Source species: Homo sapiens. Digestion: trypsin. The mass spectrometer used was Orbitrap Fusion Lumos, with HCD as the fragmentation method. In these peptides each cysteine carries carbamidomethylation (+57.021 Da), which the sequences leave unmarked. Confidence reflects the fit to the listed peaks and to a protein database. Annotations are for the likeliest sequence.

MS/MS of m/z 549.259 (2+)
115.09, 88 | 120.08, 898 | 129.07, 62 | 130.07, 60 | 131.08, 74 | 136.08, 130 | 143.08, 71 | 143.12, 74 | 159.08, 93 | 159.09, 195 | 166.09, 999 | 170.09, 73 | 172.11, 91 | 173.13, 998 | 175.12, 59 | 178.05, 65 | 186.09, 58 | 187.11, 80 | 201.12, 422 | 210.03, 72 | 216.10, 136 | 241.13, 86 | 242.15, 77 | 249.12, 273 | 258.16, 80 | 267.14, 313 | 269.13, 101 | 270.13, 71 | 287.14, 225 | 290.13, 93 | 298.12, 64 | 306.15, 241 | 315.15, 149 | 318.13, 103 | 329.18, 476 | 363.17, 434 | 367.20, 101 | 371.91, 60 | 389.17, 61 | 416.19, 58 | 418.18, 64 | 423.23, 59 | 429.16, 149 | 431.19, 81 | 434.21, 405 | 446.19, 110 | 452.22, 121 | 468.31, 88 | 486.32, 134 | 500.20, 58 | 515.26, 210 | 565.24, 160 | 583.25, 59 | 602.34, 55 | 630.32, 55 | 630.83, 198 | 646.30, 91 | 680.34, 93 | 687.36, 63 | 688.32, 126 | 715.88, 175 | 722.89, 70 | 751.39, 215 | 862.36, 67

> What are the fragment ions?
  166.09 y1 +F
  267.14 y2 +T
  452.22 y5 +AGG
  201.12 b2 +SL
  329.18 b3 +Q
  515.26 b4 +W
  646.30 b5 +M
  249.12 y2-H2O
  306.15 y3-H2O
  363.17 y4-H2O
  434.21 y5-H2O
  565.24 y6-H2O
  173.13 a2
  129.07 internal-AG
  131.08 internal-GT-CO
  159.08 internal-GT
  186.09 internal-AGG
  216.10 internal-GGT
  242.15 internal-LQ
  287.14 internal-AGGT
  290.13 internal-WM-CO
  315.15 internal-QW
  318.13 internal-WM
  389.17 internal-WMA
  446.19 internal-QWM
  120.08 imm(F)
  159.09 imm(W)

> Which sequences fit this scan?
SLQWMAGGTF
Reliability: almost certain
Next best: none close

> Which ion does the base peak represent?
Peak at m/z 166.09, assigned y1: the last residue (F), charge 1+.

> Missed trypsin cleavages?
No missed cleavages.

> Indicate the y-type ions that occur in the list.
y1, y2 and y5.